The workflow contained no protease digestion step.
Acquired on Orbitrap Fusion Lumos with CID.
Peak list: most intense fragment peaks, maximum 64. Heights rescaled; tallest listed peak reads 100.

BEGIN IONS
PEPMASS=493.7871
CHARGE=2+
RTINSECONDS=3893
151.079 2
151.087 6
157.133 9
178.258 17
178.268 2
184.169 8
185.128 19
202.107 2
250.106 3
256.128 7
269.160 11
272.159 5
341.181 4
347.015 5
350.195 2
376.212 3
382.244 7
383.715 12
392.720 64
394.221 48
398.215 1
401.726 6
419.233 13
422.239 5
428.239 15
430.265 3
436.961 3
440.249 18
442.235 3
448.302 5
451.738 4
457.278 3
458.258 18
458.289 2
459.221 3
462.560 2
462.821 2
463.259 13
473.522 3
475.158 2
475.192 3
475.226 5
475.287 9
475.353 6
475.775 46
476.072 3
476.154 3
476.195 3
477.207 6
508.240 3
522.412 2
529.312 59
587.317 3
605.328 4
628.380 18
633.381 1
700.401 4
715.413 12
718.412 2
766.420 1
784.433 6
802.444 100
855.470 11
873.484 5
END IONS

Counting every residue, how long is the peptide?
Residues: 9.

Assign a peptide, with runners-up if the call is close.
{"LASSVFLHI": "confident, 99%"}

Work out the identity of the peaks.
| m/z | ion |
|---|---|
| 269.160 | y2 |
| 382.244 | y3 |
| 529.312 | y4 |
| 628.380 | y5 |
| 715.413 | y6 |
| 802.444 | y7 |
| 401.726 | y7^2 |
| 873.484 | y8 |
| 185.128 | b2 |
| 272.159 | b3 |
| 458.258 | b5 |
| 605.328 | b6 |
| 718.412 | b7 |
| 855.470 | b8 |
| 428.239 | b8^2 |
| 784.433 | y7-H2O |
| 392.720 | y7-H2O^2 |
| 341.181 | b4-H2O |
| 440.249 | b5-H2O |
| 587.317 | b6-H2O |
| 700.401 | b7-H2O |
| 419.233 | b8-H2O^2 |
| 157.133 | a2 |
| 430.265 | a5 |
| 398.215 | internal FLH |

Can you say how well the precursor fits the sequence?
0.0 ppm, based on a calculated m/z of 493.7871.

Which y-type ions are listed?
y2, y3, y4, y5, y6, y7 and y8.

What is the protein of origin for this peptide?
Adenylate cyclase type 6 (ADCY6, O43306), residues 825 to 833.